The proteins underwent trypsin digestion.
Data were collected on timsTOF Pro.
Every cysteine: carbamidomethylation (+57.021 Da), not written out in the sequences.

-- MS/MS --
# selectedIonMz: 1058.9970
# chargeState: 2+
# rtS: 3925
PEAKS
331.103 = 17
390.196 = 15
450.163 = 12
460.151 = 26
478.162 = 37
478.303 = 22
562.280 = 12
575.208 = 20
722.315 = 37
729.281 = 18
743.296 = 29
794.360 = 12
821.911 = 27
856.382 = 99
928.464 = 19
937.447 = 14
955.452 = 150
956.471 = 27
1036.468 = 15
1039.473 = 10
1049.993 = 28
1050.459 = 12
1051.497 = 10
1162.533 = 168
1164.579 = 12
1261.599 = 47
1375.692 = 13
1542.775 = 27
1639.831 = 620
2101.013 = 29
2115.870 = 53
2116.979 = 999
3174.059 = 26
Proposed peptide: CTSEPPAIVPELTCATGEGK (90%)
Modified residues: only the fixed ones | Formula: C88H145N23O33S2 | Theoretical neutral mass: 2115.9817 Da | Share of listed intensity explained: 90% | Cleavages seen: 9 of 19 | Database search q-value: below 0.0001 | From protein: Plasminogen (plg, A0A8C9ZS97) | Observed mass: 2115.979 Da | Residues whose order the peaks leave open: C1-T2, S3-E4, P6-A7, P10-T13, A15-T16, G17-K20
Fragment assignments: {"331.103": "b3-H2O", "390.196": "y4", "450.163": "a4", "460.151": "b4-H2O", "478.162": "b4", "478.303": "int. PPAIV", "562.280": "y6", "575.208": "b5", "722.315": "y7", "743.296": "b7", "856.382": "b8", "928.464": "y18(2+)", "937.447": "b9-H2O", "955.452": "b9", "1049.993": "prec-H2O(2+)", "1162.533": "y11", "1261.599": "y12", "1542.775": "y15", "1639.831": "y16", "2116.979": "prec"}